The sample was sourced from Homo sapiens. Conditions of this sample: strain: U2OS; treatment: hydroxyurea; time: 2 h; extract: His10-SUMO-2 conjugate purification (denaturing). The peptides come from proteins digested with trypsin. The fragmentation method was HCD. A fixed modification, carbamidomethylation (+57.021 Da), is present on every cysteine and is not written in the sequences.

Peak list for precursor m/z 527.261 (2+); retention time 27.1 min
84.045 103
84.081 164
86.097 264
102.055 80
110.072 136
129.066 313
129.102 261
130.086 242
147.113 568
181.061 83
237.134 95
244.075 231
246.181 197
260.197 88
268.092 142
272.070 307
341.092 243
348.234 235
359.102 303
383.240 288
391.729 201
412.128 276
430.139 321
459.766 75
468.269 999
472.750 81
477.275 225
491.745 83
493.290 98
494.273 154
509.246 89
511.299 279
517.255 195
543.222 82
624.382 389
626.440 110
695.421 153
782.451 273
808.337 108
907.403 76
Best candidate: [-17.0265]-QCSALQHVK
Assignment confidence: 99%
Could also be: none found
Chemical formula: C44H72N14O14S
Calculated monoisotopic mass: 1052.5073 Da
Bonds covered: 7 of 8
Observed mass: 1052.507 Da
Peak assignments:
84.045 103 a1
84.081 164 immonium K-NH3
86.097 264 immonium L/I
102.055 80 none
110.072 136 immonium H
129.066 313 none
129.102 261 y1-H2O
130.086 242 y1-NH3
147.113 568 y1
181.061 83 none
237.134 95 internal-HV
244.075 231 a2
246.181 197 y2
260.197 88 none
268.092 142 none
272.070 307 b2
341.092 243 b3-H2O
348.234 235 none
359.102 303 b3
383.240 288 y3
391.729 201 y7++
412.128 276 b4-H2O
430.139 321 b4
459.766 75 none
468.269 999 none
472.750 81 none
477.275 225 none
491.745 83 none
493.290 98 y4-H2O
494.273 154 y4-NH3
509.246 89 none
511.299 279 y4
517.255 195 none
543.222 82 b5
624.382 389 y5
626.440 110 none
695.421 153 y6
782.451 273 y7
808.337 108 b7
907.403 76 b8